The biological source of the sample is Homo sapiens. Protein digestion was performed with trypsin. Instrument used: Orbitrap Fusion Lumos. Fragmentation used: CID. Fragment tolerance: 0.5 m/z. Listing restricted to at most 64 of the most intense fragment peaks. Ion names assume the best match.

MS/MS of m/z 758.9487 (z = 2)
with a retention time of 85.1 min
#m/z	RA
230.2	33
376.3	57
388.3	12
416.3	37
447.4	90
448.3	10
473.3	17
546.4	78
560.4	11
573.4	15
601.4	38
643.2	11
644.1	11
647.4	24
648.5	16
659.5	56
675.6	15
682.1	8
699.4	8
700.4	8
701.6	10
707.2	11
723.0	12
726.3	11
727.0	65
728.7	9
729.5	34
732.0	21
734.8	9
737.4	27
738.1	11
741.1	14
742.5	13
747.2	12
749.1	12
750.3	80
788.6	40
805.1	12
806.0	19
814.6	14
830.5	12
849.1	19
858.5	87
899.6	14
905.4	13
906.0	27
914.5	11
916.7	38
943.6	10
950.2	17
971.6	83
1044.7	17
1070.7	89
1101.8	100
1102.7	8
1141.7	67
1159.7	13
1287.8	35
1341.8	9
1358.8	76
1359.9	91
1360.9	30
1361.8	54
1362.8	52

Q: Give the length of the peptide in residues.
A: The peptide has 9 residues.

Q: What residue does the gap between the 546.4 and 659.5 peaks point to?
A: For a gap of 113.1, the match is leucine or isoleucine (L/I), with residue mass 113.1.

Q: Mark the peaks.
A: 376.3 -> y1; 447.4 -> y2; 546.4 -> y3; 659.5 -> y4; 788.6 -> y5; 916.7 -> y6; 1044.7 -> y7; 1101.8 -> y8; 416.3 -> b1; 473.3 -> b2; 601.4 -> b3; 729.5 -> b4; 858.5 -> b5; 971.6 -> b6; 1070.7 -> b7; 1141.7 -> b8; 899.6 -> y6-NH3; 388.3 -> a1; 573.4 -> a3; 830.5 -> a5; 943.6 -> a6; 750.3 -> prec-H2O++; 448.3 -> y2 iso1; 1102.7 -> y8 iso1

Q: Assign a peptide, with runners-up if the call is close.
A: {"(+229.16)-WGQQEIVAK(+229.16)": "very high, 99%"}